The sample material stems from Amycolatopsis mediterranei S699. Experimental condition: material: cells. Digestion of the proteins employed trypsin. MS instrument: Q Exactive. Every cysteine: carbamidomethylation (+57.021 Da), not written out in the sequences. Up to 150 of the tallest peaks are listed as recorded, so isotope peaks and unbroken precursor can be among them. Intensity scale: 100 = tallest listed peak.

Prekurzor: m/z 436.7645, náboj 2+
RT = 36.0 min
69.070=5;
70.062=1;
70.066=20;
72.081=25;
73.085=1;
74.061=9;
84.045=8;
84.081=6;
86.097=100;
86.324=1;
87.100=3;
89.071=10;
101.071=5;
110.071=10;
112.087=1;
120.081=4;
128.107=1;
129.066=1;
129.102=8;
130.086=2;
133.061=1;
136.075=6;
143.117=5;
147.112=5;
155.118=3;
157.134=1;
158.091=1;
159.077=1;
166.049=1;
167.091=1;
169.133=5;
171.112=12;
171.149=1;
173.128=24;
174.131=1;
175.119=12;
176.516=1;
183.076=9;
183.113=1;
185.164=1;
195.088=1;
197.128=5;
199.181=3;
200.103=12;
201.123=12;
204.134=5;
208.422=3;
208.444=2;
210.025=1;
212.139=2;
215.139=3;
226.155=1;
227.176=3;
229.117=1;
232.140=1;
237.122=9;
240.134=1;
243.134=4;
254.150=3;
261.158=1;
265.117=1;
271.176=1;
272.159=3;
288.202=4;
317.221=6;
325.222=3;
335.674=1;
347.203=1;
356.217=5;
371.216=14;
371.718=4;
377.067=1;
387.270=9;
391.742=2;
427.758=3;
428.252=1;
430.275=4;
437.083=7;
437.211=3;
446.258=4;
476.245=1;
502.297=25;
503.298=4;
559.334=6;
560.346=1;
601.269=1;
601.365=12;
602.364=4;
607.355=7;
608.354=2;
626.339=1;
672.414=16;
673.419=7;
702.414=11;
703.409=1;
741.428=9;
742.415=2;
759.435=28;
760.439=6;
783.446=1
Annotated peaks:
m/z 175.119: y1+ +R
m/z 288.202: y2+ +L
m/z 387.270: y3+ +V
m/z 502.297: y4+ +D
m/z 601.365: y5+ +V
m/z 702.414: y6+ +T
m/z 759.435: y7+ +G
m/z 171.112: b2+ +IG
m/z 272.159: b3+ +T
m/z 158.091: y1-NH3+
m/z 271.176: y2-NH3+
m/z 741.428: y7-H2O+
m/z 371.216: y7-H2O++
m/z 254.150: b3-H2O+
m/z 143.117: a2+
m/z 427.758: parent-H2O++
m/z 428.252: parent-NH3++
m/z 159.077: GT internal
m/z 173.128: TV-CO internal
m/z 183.113: TV-H2O internal
m/z 201.123: TV internal
m/z 72.081: imm V
m/z 74.061: imm T
m/z 86.097: imm L/I
m/z 112.087: imm R-NH3
m/z 73.085: imm V isotope
m/z 87.100: imm L/I isotope
m/z 174.131: TV-CO internal isotope
m/z 371.718: y7-H2O++ isotope
m/z 503.298: y4+ isotope
m/z 602.364: y5+ isotope
m/z 760.439: y7+ isotope
Candidates:
- IGTVDVLR, very strong
Mods: none
Elemental formula: C38H69N11O12
Monoisotopic mass: 871.5127 Da
Precursor error: +2.0 ppm
Bonds covered: 7 of 7
Protein: 1-deoxy-D-xylulose-5-phosphate synthase (dxs, A0A9R0NV05)
Residues: 485-492
Observed mass: 871.514 Da
Order taken from the database: none